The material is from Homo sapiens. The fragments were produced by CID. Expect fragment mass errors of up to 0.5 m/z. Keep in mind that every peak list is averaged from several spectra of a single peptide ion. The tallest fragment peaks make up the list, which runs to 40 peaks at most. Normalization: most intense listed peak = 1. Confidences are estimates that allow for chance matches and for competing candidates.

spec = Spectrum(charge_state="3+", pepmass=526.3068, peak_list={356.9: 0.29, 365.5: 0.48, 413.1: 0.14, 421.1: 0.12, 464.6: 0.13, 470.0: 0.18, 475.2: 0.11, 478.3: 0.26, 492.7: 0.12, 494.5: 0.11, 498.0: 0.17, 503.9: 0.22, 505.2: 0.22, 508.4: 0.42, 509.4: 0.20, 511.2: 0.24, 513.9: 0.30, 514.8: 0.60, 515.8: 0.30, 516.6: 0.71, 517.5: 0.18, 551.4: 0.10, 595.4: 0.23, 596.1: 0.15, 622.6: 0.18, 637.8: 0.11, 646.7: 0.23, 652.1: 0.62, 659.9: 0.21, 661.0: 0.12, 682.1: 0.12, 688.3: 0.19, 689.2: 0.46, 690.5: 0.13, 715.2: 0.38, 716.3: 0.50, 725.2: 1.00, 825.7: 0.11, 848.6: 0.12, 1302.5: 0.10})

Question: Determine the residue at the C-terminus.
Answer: Lysine [K].

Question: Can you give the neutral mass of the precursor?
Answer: 1575.899 Da, found by subtracting 1.00728 from the m/z and multiplying the difference by 3.

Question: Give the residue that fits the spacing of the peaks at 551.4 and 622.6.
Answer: The residue matching the gap of 71.2 is alanine (A), residue mass 71.0.

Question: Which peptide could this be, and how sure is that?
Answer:
#1 KEERADLIAYLKK 99%

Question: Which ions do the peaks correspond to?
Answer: y4 (551.4), y5 +A (622.6), y7 +LI (848.6), y10^2+ +RAD (596.1), y12^2+ +EE (725.2), b6^2+ (365.5), b8^2+ +LI (478.3), b9^2+ +A (513.9), b10^2+ +Y (595.4), b11^2+ +L (652.1), b12^2+ +K (716.3)